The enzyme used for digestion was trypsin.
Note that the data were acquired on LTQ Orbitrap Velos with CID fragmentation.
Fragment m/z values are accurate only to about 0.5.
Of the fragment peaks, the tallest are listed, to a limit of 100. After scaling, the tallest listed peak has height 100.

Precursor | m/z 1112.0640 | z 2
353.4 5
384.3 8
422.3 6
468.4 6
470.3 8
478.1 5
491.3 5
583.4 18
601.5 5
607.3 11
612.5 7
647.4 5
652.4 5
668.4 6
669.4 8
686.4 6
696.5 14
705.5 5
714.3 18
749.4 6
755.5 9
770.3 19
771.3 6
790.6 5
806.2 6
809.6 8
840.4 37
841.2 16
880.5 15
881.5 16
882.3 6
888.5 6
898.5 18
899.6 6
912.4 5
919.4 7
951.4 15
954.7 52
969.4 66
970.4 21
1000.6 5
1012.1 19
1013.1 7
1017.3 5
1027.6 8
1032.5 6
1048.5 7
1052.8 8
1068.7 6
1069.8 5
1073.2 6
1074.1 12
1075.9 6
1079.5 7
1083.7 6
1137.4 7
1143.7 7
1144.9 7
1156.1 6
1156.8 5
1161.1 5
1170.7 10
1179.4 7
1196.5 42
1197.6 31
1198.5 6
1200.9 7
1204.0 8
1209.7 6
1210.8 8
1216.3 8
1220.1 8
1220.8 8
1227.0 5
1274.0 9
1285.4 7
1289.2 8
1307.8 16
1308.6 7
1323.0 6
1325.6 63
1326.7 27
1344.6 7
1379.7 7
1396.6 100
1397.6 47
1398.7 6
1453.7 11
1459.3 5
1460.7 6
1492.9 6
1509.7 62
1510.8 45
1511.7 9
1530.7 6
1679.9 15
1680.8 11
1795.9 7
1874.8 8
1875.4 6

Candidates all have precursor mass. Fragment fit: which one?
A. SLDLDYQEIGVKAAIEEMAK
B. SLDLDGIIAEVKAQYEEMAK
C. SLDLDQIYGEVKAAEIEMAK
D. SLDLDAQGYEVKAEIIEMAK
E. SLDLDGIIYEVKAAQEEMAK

B fits best. b and y ions matched: 8 for A, 20 for B, 7 for C, 8 for D and 14 for E.

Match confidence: almost certain
Peaks accounted for: y12 = 1396.6 | y8 = 969.4 | y11 = 1325.6 | y13 = 1509.7 | y17²⁺ = 954.7 | y12 iso1 = 1397.6 | y13 iso1 = 1510.8 | y10 = 1196.5 | y15²⁺ = 840.4 | y10 iso1 = 1197.6 | y11 iso1 = 1326.7 | y8 iso1 = 970.4 | y6 = 770.3 | y18²⁺ = 1012.1 | b9 = 898.5 | b7 = 714.3 | b6-H2O = 583.4 | b13-H2O = 1307.8 | b9-H2O = 880.5 | y8-H2O = 951.4 | y15 = 1679.9 | b7-H2O = 696.5 | y15 iso1 = 1680.8 | b14 = 1453.7 | y5 = 607.3 | y13²⁺ = 755.5 | b17 = 1874.8 | y9-H2O = 1079.5 | y6 iso1 = 771.3 | a7 = 686.4 | b9 iso1 = 899.6 | y4 = 478.1